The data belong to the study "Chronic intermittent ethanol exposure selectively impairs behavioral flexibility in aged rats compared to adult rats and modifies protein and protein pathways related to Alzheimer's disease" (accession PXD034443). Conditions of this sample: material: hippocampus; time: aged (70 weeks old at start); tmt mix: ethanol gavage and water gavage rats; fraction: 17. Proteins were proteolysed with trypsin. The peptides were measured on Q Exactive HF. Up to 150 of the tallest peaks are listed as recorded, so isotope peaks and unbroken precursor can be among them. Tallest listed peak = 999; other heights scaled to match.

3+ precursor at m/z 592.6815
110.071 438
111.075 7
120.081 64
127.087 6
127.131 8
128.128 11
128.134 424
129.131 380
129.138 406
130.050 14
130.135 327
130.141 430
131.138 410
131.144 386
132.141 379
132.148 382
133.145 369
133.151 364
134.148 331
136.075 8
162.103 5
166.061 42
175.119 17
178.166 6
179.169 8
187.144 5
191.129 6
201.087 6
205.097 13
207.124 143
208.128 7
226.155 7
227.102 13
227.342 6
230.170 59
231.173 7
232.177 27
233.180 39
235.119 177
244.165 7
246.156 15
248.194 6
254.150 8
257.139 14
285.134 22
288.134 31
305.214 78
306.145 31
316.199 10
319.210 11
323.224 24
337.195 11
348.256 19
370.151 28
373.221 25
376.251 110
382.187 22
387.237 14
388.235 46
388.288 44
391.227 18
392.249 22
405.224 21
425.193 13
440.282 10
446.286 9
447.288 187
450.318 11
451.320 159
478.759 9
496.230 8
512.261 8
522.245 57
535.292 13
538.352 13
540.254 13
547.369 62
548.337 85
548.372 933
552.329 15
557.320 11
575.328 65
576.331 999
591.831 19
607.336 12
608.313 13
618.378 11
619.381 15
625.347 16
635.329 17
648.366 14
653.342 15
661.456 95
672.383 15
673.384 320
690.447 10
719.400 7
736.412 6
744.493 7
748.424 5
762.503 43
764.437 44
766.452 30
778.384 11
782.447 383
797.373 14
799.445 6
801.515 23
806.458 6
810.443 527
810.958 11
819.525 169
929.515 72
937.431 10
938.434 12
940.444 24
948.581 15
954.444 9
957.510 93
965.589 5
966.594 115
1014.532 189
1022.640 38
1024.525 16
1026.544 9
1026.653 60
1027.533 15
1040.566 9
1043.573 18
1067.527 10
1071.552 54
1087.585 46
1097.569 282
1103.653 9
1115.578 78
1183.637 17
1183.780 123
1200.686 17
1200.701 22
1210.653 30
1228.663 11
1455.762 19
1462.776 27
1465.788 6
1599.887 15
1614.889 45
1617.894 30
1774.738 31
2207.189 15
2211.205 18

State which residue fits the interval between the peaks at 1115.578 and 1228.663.
Gap: 113.085 | Match: leucine or isoleucine (L/I) | Residue mass: 113.084

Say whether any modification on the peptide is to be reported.
Yes, the peptide has a TMTpro tag on the N-terminus and a TMTpro tag on K11.

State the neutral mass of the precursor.
The calculation (m/z − 1.00728) × 3 returns 1775.023 Da.

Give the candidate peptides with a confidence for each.
* (tmtpro)-AAEPHFGTLPK(tmtpro) [99%]

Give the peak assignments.
m/z 576.33: b3
m/z 548.37: y2
m/z 810.44: b5
m/z 110.07: immonium H
m/z 130.14: tag reporter
m/z 128.13: tag reporter
m/z 131.14: tag reporter
m/z 129.14: tag reporter
m/z 131.14: tag reporter
m/z 782.45: a5
m/z 132.15: tag reporter
m/z 129.13: tag reporter
m/z 132.14: tag reporter
m/z 133.15: tag reporter
m/z 133.15: tag reporter
m/z 134.15: tag reporter
m/z 130.14: tag reporter
m/z 673.38: b4
m/z 1097.57: b8-H2O
m/z 1014.53: b7
m/z 447.29: b2
m/z 235.12: internal PH
m/z 819.53: y5
m/z 451.32: y1
m/z 207.12: internal PH-CO
m/z 966.59: y6
m/z 376.25: b1
m/z 661.46: y3
m/z 957.51: b6
m/z 548.34: a3
m/z 305.21: intact tag
m/z 1115.58: b8
m/z 929.52: a6
m/z 120.08: immonium F
m/z 1087.59: a8
m/z 762.50: y4
m/z 306.15: internal FGT
m/z 288.13: internal FGT-H2O
m/z 1210.65: b9-H2O
m/z 801.52: y5-H2O
m/z 1200.70: y8
m/z 382.19: internal PHF
m/z 285.13: internal HF
m/z 348.26: a1
m/z 653.34: internal PHFGTL
m/z 948.58: y6-H2O
m/z 552.33: y7(2+)
m/z 257.14: internal HF-CO
m/z 227.10: internal EP
m/z 540.25: internal PHFGT
m/z 205.10: internal FG
m/z 128.13: tag reporter
m/z 1228.66: b9
m/z 1103.65: y7
m/z 127.13: tag reporter
m/z 111.08: immonium H iso1
m/z 208.13: internal PH-CO iso1
m/z 744.49: y4-H2O
m/z 201.09: internal AE

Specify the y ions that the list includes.
y1, y2, y3, y4, y5, y6, y7 and y8.

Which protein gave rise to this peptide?
Kinase suppressor of ras 1 (Ksr1, A0A8I6AAT0), residues 406 to 416.

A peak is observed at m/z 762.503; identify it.
m/z 762.503: y4, the last 4 residues (TLPK), charge 1+.

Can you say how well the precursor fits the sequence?
Calculation gives m/z 592.6815, hence an error of 0.0 ppm.